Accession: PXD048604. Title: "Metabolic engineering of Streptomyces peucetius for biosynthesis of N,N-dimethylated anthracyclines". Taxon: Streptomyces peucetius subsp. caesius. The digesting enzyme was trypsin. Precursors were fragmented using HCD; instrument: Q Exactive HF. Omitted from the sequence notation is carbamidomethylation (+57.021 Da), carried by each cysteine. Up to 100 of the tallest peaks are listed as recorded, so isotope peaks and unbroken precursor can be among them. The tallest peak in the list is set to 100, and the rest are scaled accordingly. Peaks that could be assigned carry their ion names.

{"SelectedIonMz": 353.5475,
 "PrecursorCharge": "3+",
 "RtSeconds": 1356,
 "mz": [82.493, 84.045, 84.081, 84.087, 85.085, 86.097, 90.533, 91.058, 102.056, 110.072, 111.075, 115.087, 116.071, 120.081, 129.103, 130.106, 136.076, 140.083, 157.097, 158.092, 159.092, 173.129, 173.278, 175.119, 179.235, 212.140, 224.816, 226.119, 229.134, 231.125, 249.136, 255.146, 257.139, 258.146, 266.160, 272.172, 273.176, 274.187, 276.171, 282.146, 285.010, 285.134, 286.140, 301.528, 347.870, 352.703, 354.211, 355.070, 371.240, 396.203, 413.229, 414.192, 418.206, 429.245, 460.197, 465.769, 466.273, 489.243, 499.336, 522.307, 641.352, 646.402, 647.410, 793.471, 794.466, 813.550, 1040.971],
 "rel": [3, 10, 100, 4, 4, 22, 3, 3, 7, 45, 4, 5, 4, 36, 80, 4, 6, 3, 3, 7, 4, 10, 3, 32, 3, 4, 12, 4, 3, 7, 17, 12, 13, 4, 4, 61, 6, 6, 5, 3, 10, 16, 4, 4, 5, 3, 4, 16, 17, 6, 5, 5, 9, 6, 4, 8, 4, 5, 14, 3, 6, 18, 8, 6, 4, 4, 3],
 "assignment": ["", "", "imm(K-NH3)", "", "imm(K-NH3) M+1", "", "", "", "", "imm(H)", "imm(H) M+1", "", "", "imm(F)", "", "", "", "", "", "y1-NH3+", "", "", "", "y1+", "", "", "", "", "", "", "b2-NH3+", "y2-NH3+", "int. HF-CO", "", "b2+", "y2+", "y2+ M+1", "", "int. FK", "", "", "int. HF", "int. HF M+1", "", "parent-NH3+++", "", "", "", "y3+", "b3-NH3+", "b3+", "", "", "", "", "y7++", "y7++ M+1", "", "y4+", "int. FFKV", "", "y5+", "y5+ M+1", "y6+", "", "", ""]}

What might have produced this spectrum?
- KHFFKVPR 99%